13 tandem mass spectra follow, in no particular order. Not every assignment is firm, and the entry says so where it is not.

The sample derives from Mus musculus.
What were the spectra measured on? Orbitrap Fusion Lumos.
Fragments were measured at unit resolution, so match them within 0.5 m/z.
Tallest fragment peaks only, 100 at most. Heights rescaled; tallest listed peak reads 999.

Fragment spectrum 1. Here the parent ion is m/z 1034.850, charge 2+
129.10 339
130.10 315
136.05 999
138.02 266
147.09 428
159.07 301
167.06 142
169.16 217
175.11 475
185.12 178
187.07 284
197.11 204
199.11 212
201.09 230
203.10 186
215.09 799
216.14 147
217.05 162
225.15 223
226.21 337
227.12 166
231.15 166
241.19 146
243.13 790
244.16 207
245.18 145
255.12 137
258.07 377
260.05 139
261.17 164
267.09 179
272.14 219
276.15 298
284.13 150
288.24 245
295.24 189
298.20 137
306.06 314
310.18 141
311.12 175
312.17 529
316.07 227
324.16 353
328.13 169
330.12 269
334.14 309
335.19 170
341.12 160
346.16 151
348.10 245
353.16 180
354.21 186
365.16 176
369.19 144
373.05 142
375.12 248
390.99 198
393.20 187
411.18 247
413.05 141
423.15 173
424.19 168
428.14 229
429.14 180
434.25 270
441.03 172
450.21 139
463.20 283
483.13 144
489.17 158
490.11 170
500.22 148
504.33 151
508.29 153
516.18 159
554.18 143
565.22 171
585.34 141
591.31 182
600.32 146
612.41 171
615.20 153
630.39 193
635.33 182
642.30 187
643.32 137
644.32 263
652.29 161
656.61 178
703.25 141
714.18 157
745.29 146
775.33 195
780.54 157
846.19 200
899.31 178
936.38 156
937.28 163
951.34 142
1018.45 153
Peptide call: ELVSSS(ph)S(ph)SGSDS(ph)DSEVEK, probability 10% or ELVSSSS(ph)S(ph)GSDS(ph)DSEVEK, probability 10% or ELVSS(ph)SS(ph)SGSDS(ph)DSEVEK, probability 10% or ELVSSS(ph)SS(ph)GSDS(ph)DSEVEK, probability 5%
Positional isomers that this scan does not fully resolve.
Labelled peaks (best match):
y1-H2O 129.10
y1 147.09
a2 215.09
b2-H2O 225.15
b2 243.13
y2 276.15
b3-H2O 324.16
y3 375.12
b4-H2O 411.18
y4 504.33
b5 516.18
b6-H3PO4 585.34
y5 591.31
y7-H3PO4 775.33
b8 937.28

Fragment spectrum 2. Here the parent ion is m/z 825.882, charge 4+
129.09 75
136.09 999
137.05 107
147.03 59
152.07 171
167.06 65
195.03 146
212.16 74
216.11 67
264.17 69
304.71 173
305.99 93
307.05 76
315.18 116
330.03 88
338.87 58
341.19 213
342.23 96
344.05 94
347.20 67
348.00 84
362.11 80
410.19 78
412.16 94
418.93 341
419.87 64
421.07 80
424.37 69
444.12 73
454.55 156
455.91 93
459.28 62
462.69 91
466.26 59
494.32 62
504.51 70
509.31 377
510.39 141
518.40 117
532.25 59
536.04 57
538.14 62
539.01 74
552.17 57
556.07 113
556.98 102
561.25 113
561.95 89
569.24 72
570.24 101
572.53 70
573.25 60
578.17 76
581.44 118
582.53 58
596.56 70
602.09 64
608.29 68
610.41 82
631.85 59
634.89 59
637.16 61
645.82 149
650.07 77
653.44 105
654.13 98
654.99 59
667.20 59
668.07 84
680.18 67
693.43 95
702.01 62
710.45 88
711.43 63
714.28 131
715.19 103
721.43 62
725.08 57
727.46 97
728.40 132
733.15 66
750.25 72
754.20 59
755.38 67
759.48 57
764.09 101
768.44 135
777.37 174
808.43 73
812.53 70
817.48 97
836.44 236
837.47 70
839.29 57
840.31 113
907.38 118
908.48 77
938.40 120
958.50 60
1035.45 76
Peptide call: REHANIDAQSGSQAPNPSTTIS(ph)PGKS(ph)PPPAK, probability 30% or REHANIDAQSGSQAPNPS(ph)TTISPGKS(ph)PPPAK, probability 25% or REHANIDAQSGSQAPNPS(ph)TTIS(ph)PGKSPPPAK, probability 15% or REHANIDAQSGSQAPNPST(ph)TISPGKS(ph)PPPAK, probability 5%
Positional isomers that this scan does not fully resolve.
Labelled peaks (best match):
y1 147.03
b5++ 304.71
y3 315.18
y4 412.16
b7++ 418.93
b8++ 454.55
b4 494.32
y5 509.31
y5 13C 510.39
b9++ 518.40
b10++ 561.95
y6-H3PO4 578.17
b5 608.29
b6 721.43
b7 836.44
b7 13C 837.47
b8 907.38
b8 13C 908.48
y9 958.50
b9 1035.45

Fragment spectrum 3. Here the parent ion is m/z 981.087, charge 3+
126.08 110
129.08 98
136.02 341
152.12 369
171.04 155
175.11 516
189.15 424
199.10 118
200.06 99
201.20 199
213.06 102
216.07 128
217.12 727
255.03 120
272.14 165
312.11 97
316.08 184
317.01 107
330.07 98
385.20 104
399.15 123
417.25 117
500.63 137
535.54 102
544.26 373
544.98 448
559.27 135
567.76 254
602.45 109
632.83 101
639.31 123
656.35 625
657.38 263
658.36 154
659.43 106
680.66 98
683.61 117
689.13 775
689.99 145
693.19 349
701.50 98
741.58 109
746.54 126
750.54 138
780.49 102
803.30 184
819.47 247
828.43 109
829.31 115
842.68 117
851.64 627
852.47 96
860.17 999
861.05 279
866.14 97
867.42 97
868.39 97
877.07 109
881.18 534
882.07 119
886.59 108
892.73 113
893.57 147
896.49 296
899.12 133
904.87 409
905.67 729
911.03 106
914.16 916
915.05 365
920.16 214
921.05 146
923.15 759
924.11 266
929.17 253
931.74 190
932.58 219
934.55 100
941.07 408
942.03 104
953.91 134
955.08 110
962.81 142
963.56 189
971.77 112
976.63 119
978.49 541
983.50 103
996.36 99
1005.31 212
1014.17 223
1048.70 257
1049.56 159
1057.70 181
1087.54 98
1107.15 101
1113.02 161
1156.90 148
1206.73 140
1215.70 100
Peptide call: SEVTSQSGLSNS(ph)SDS(ph)LDSSTRPPSVTR, probability 30% or SEVTSQSGLSNSS(ph)DS(ph)LDSSTRPPSVTR, probability 20% or SEVTSQS(ph)GLSNSSDS(ph)LDSSTRPPSVTR, probability 10% or SEVTS(ph)QSGLSNSSDS(ph)LDSSTRPPSVTR, probability 10%
Positional isomers that this scan does not fully resolve.
Labelled peaks (best match):
y1 175.11
a2 189.15
b2-H2O 199.10
b2 217.12
b3 316.08
b4-H2O 399.15
b4 417.25
y10++ 544.26
y5 559.27
y6-NH3 639.31
y6 656.35
y6 13C 657.38
y14-H3PO4++ 750.54
y8-NH3 896.49
b10 976.63
y17++ or y9-NH3 983.50
y10 1087.54

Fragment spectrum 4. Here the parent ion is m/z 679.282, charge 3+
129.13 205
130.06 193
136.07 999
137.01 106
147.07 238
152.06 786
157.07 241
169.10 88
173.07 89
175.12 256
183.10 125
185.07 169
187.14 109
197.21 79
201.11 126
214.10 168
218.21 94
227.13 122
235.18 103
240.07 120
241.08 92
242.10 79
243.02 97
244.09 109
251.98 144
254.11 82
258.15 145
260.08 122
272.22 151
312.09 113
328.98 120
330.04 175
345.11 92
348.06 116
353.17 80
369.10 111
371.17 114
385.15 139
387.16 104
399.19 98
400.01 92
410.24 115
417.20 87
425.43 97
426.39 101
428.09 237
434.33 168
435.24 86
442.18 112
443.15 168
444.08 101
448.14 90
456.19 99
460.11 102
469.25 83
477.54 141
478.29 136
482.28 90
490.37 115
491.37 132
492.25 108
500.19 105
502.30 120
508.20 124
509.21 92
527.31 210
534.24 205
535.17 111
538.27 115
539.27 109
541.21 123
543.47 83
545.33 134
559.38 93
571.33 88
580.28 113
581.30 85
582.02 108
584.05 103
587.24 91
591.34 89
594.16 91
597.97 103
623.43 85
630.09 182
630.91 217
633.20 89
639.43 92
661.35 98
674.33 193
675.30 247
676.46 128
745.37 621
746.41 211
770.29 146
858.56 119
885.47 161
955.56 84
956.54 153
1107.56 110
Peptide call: SPSDSSTAS(ph)T(ph)PIAEQIER, probability 10% or SPSDSS(ph)TAS(ph)TPIAEQIER, probability 10% or SPSDS(ph)S(ph)TASTPIAEQIER, probability 10% or SPSDS(ph)STAST(ph)PIAEQIER, probability 10%
Positional isomers that this scan does not fully resolve.
Labelled peaks (best match):
a2 or y1-H2O 157.07
y1 175.12
b2 185.07
a3 244.09
b3-H2O 254.11
b4-H2O 369.10
b4 387.16
y3-H2O 399.19
y3 417.20
b5-H2O 456.19
y4-H2O 527.31
y4 545.33
y5 674.33
y6 745.37
y8 955.56

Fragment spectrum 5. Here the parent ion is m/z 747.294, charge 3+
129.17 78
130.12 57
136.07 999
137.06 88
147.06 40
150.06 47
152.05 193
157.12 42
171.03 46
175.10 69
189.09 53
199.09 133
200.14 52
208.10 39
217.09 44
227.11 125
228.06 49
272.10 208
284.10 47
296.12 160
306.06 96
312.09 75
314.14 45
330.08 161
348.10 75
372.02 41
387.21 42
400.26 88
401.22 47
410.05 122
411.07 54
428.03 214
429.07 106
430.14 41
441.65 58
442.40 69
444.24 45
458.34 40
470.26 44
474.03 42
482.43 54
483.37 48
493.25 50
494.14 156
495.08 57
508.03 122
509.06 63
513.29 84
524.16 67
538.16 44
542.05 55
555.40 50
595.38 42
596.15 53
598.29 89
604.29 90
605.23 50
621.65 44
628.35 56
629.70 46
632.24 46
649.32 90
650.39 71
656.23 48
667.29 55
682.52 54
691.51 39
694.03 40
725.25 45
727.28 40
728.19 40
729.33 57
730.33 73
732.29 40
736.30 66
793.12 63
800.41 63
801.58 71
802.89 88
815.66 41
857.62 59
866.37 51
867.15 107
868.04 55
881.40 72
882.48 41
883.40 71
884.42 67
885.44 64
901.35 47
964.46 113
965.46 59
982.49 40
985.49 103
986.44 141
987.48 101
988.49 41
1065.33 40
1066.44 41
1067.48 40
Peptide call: unknown

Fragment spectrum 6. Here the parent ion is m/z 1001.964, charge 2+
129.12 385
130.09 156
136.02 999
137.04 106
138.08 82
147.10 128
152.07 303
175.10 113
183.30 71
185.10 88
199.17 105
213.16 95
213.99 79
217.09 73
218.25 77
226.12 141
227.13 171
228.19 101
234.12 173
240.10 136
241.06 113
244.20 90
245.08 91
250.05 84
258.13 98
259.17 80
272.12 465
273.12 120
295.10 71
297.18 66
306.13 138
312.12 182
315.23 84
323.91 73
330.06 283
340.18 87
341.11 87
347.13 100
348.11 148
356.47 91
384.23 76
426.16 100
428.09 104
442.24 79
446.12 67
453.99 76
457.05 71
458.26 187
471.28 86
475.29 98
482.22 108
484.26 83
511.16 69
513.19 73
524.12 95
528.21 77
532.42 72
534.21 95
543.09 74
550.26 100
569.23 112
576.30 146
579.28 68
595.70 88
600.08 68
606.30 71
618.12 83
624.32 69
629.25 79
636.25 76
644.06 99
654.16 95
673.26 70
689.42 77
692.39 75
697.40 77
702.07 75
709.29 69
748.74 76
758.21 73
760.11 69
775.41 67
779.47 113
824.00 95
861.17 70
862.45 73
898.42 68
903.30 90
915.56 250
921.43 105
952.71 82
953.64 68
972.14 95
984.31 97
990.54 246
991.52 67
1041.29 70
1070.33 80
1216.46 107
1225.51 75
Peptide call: KVSS(ph)SSSESEPELTQLSK, probability 45% or KVSSS(ph)SSESEPELTQLSK, probability 20% or KVS(ph)SSSSESEPELTQLSK, probability 10% or KVSSSSSES(ph)EPELTQLSK, probability 10%
Positional isomers that this scan does not fully resolve.
Labelled peaks (best match):
y1-H2O 129.12
y1 147.10
y2-NH3 217.09
b2 228.19
y2 234.12
b3-H2O 297.18
b3 315.23
y3 347.13
b4-H3PO4 384.23
y4-NH3 458.26
b5-H3PO4 471.28
y4 475.29
b4 482.22
b5 569.23
y5 576.30
y6 689.42
y8-NH3 898.42
y8 915.56
b10-H2O 1070.33
b12-H3PO4 1216.46

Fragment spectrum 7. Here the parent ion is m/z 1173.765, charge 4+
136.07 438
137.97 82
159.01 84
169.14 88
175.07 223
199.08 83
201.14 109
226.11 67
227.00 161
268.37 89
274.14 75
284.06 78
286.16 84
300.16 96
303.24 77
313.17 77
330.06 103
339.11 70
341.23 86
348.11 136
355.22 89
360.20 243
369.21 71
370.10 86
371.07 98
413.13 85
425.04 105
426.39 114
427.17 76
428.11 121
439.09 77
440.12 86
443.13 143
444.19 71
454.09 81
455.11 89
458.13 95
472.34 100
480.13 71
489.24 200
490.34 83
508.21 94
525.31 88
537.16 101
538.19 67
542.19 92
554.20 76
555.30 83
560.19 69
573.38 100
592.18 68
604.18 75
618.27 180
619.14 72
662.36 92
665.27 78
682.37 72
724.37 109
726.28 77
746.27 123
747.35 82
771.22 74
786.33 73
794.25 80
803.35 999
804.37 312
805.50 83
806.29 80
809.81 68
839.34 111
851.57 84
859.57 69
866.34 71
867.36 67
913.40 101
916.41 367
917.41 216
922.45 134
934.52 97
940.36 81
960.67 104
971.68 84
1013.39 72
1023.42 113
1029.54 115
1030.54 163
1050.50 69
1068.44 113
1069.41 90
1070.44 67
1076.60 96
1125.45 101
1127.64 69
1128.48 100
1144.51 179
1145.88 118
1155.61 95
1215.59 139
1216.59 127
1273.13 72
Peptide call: not identified

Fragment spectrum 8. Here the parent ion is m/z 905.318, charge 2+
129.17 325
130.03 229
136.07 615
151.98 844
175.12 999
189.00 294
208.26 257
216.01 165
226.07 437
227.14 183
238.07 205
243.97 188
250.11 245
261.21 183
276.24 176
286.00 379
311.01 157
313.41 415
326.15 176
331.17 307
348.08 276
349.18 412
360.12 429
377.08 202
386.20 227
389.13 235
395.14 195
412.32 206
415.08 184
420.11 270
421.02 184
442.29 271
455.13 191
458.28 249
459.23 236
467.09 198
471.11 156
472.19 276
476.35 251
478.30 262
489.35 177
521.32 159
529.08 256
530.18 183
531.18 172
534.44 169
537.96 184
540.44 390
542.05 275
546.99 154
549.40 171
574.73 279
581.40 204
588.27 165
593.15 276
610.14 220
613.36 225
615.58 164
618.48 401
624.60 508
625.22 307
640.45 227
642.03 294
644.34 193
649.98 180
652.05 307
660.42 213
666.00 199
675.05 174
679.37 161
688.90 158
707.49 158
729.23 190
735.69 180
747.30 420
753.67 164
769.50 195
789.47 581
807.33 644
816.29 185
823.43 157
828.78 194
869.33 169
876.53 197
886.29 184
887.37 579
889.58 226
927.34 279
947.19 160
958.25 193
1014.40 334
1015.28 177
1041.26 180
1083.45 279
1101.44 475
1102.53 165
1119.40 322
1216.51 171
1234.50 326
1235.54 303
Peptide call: SSSSEDSSS(ph)EEEEGQR, probability 40% or SSSSEDSS(ph)SEEEEGQR, probability 40% or SSSSEDS(ph)SSEEEEGQR, probability 15%
Positional isomers that this scan does not fully resolve.
Labelled peaks (best match):
y1 or b2 175.12
b4-H2O 331.17
b4 349.18
y3 360.12
y4-NH3 472.19
b5 478.30
y4 489.35
b6 593.15
y5 618.48
y6 747.30
y7 876.53
y10-H3PO4 1119.40
y11-H3PO4 1234.50
y11-H3PO4 13C 1235.54

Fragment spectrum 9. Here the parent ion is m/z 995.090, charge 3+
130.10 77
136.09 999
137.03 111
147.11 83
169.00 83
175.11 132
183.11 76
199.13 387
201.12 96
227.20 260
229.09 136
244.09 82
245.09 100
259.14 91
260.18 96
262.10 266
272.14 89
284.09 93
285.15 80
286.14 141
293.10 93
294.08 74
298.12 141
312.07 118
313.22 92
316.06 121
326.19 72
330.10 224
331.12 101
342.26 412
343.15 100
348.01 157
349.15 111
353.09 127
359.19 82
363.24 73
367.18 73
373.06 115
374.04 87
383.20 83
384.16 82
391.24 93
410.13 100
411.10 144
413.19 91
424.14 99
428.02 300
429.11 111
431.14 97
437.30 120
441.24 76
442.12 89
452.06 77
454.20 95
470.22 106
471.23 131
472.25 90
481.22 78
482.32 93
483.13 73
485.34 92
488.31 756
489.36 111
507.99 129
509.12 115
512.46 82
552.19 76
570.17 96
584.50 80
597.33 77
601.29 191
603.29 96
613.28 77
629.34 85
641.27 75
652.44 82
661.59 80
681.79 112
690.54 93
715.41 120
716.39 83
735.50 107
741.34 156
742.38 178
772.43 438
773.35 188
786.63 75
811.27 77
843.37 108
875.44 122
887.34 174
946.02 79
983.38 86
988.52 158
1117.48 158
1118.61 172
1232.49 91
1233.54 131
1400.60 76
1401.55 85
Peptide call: LLDLSDS(ph)TSVAS(ph)FPSADETDGNLPESR, probability 10% or LLDLS(ph)DS(ph)TSVASFPSADETDGNLPESR, probability 10% or LLDLS(ph)DSTSVAS(ph)FPSADETDGNLPESR, probability 10% or LLDLSDS(ph)TSVASFPS(ph)ADETDGNLPESR, probability 10%
Positional isomers that this scan does not fully resolve.
Labelled peaks (best match):
y1 175.11
a2 199.13
b2 227.20
y2-NH3 or y4++ 245.09
y2 262.10
b3 342.26
y3 391.24
b4-H2O 437.30
y4-H2O 470.22
y4-NH3 471.23
y4 488.31
y4 13C 489.36
y5 601.29
a6 629.34
y12++ 652.44
y6 715.41
y7 772.43
y7 13C 773.35
y8 887.34
y9 988.52
y10 1117.48
y11 1232.49

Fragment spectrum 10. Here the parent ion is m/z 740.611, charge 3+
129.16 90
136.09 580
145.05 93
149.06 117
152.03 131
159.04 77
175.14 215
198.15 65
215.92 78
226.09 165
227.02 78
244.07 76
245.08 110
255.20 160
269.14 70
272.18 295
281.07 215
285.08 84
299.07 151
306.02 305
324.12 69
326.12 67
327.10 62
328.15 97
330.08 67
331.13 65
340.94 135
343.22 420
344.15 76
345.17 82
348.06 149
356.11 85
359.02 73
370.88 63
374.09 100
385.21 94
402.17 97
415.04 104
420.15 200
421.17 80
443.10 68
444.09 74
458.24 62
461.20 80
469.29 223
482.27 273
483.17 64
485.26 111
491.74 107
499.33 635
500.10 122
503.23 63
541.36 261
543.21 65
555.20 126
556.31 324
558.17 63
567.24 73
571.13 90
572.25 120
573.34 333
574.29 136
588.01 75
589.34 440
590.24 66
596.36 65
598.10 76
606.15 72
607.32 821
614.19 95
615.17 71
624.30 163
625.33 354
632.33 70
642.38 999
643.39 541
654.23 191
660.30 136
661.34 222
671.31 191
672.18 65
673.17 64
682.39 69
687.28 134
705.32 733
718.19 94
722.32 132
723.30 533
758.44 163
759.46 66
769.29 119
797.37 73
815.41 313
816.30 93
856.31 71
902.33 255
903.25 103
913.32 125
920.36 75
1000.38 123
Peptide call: ASQDTEDEESGASGSDSGS(ph)PAR, probability 98%
Modified residues: phosphorylation on S19
Labelled peaks:
b2 159.04
y1 175.14
b3-H2O 269.14
y3 343.22
b4-NH3 or y7++ 385.21
b4 402.17
y5-H3PO4 469.29
b5-H2O 485.26
b5 503.23
y6-H3PO4 556.31
y5 567.24
b6-H2O 614.19
b6 632.33
y6 654.23
y7-H3PO4 671.31
y7-H3PO4 13C 672.18
y8-H3PO4 758.44
y8-H3PO4 13C 759.46
y7 769.29
y9-H3PO4 815.41
y9-H3PO4 13C 816.30
y8 856.31
y10-H3PO4 902.33
y10-H3PO4 13C 903.25
y9 913.32
y10 1000.38

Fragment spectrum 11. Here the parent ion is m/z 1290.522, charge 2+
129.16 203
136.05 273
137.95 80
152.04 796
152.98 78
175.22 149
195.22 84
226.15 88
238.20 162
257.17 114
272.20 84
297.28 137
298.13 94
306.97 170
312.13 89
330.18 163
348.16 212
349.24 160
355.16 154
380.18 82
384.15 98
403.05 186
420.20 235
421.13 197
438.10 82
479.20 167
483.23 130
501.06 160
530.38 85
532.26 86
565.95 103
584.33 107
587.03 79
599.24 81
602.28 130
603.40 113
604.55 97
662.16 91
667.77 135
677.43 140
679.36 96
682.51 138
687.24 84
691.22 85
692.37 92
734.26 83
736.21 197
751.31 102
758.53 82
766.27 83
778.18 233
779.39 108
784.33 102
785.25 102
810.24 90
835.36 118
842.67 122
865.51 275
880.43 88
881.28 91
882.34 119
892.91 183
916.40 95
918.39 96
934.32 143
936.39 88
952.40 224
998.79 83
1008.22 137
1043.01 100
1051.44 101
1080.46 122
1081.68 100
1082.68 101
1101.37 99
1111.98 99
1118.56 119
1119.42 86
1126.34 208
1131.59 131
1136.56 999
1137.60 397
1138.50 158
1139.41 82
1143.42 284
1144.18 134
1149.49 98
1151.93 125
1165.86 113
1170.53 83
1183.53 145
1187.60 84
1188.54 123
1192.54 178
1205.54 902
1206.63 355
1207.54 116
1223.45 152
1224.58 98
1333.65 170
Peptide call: unassigned

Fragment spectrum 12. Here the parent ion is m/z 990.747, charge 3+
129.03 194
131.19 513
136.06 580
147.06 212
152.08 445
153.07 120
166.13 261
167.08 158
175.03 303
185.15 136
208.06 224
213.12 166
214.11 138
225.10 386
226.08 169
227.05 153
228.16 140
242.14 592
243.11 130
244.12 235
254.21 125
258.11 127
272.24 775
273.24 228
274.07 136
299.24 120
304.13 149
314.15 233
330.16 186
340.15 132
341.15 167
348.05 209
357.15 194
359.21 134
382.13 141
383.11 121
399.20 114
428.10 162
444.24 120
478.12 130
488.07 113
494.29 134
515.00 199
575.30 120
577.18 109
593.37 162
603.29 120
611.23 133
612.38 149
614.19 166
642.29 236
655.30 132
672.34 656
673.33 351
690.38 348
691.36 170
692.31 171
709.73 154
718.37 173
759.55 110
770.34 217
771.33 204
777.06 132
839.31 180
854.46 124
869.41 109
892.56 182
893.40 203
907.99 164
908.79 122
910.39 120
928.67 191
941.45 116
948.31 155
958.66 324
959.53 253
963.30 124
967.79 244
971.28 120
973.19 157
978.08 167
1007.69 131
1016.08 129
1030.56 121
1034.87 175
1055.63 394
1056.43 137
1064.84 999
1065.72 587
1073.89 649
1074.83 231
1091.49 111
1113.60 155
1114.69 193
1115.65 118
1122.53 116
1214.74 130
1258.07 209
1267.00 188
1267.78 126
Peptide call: no reliable match

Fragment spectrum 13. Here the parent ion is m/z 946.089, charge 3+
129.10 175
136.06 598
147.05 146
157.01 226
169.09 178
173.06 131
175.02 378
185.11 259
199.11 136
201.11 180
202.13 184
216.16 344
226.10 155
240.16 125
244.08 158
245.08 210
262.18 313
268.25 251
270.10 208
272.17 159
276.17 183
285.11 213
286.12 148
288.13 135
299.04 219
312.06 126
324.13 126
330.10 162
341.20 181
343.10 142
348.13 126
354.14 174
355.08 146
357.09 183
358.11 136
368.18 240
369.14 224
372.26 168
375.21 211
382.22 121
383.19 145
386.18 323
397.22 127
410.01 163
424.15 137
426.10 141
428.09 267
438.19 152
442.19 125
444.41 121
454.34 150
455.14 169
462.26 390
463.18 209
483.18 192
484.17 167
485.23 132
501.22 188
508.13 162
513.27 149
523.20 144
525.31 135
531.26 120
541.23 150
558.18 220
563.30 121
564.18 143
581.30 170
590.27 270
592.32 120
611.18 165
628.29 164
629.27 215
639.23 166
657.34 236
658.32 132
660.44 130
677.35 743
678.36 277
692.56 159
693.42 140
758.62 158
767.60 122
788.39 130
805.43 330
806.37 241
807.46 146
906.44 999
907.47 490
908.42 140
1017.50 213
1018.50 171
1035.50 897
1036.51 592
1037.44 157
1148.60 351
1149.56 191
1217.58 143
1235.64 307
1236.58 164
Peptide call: SQSSEGVSSLSSS(ph)PSNSLETQSQSLSR, probability 25% or SQS(ph)SEGVSSLSSSPSNSLETQSQSLSR, probability 25% or SQSSEGVSS(ph)LSSSPSNSLETQSQSLSR, probability 10% or SQSSEGVSSLS(ph)SSPSNSLETQSQSLSR, probability 10%
Positional isomers that this scan does not fully resolve.
Labelled peaks (best match):
y1 175.02
b2-NH3 199.11
b2 216.16
y2-NH3 245.08
y2 262.18
b3-H2O 285.11
y3 375.21
y4 462.26
b5-H2O 501.22
b6-H2O 558.18
y5 590.27
y6 677.35
y6 13C 678.36
y14++ 767.60
y7-NH3 788.39
y7 805.43
y8 906.44
y8 13C 907.47
y9-H2O 1017.50
y9 1035.50
y9 13C 1036.51
y10 1148.60
y10 13C 1149.56
y11-H2O 1217.58
y11 1235.64
y11 13C 1236.58